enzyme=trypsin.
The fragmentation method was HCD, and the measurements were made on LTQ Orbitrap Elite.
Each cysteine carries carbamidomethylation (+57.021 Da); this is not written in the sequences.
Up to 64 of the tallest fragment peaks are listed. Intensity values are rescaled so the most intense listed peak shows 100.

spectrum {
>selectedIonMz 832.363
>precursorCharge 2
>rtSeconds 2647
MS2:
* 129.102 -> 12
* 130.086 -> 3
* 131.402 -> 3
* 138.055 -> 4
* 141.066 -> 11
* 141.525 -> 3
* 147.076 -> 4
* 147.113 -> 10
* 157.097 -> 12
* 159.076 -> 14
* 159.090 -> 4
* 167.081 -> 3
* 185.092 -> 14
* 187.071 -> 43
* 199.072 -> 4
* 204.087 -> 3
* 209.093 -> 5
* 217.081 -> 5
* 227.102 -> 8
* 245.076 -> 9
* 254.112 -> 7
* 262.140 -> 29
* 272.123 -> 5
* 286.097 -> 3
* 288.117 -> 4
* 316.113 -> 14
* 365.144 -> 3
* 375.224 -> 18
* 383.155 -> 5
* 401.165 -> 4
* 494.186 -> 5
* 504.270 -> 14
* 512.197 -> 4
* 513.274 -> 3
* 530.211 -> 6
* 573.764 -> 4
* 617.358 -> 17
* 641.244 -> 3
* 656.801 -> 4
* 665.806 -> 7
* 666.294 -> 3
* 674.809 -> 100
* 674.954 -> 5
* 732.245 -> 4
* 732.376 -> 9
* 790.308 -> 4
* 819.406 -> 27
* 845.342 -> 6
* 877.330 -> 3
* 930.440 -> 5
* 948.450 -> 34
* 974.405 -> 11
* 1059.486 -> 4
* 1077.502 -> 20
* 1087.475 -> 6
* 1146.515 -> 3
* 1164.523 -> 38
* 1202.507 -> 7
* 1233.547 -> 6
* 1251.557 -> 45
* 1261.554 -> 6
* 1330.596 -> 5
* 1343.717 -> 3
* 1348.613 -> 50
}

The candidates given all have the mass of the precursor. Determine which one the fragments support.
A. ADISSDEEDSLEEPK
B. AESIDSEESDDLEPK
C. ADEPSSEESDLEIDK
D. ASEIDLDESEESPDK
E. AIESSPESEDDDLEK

Select C (ADEPSSEESDLEIDK).

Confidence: confident
Identified fragments:
674.809	y12++
1348.613	y12+
1251.557	y11+
187.071	b2+
1164.523	y10+
948.450	y8+
262.140	y2+
819.406	y7+
1077.502	y9+
375.224	y3+
617.358	y5+
316.113	b3+
185.092	int(PS)
504.270	y4+
159.076	a2+
157.097	int(PS-CO)
129.102	y1-H2O+
147.113	y1+
732.376	y6+
245.076	int(DE)
227.102	int(EP)
665.806	y12-H2O++
254.112	int(PSS-H2O)
530.211	int(PSSEE)
1233.547	y11-H2O+
1330.596	y12-H2O+
930.440	y8-H2O+
209.093	int(EP-H2O)
217.081	int(SE)
272.123	int(PSS)
288.117	a3+
1059.486	y9-H2O+
401.165	int(EPSS)
199.072	int(SE-H2O)
573.764	y10-H2O++
1146.515	y10-H2O+
167.081	int(PS-H2O)
130.086	y1-NH3+
666.294	y12-NH3++